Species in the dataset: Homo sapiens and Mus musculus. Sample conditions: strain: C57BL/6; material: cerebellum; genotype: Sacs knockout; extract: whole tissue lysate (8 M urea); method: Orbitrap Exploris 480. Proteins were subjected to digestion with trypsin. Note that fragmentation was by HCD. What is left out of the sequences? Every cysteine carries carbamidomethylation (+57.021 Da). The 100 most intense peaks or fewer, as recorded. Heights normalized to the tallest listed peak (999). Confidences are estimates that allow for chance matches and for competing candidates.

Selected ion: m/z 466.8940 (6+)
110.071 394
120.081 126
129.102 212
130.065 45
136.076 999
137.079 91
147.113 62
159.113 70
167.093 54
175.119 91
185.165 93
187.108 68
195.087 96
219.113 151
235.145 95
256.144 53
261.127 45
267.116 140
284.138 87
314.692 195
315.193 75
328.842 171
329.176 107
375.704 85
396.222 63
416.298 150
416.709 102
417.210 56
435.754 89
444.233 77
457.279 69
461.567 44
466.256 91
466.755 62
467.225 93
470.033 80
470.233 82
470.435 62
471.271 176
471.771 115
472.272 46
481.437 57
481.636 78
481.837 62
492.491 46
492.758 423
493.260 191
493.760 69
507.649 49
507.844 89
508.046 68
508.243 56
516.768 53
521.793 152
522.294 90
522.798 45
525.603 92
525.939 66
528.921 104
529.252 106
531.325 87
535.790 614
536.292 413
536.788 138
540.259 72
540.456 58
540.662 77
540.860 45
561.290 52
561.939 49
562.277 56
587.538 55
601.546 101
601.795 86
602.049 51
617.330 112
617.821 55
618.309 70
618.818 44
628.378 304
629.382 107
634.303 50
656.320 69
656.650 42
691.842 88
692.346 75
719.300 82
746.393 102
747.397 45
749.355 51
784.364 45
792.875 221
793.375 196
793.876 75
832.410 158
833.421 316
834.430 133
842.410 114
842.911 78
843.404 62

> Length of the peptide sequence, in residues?
It contains 24 residues.

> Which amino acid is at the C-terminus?
It is arginine (R).

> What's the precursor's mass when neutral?
The neutral mass is 2795.320 Da, from (m/z − 1.00728) × 6.

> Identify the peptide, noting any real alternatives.
#1 VYMGHGGKPWVSDFNHPHYQAGRR 99%

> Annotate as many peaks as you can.
175.119 (y1), 375.704 (y6^2), 444.233 (y7^2), 492.758 (y8^2), 328.842 (y8^3), 561.290 (y9^2), 618.309 (y10^2), 691.842 (y11^2), 461.567 (y11^3), 749.355 (y12^2), 792.875 (y13^2), 528.921 (y13^3), 842.410 (y14^2), 561.939 (y14^3), 656.320 (y16^3), 784.364 (y13-NH3^2), 235.145 (a2), 110.071 (imm(H)), 120.081 (imm(F)), 136.076 (imm(Y)), 137.079 (imm(Y)+i), 329.176 (y8^3+i), 493.260 (y8^2+i), 493.760 (y8^2+2i), 529.252 (y13^3+i), 562.277 (y14^3+i), 656.650 (y16^3+i), 692.346 (y11^2+i), 793.375 (y13^2+i), 793.876 (y13^2+2i), 842.911 (y14^2+i)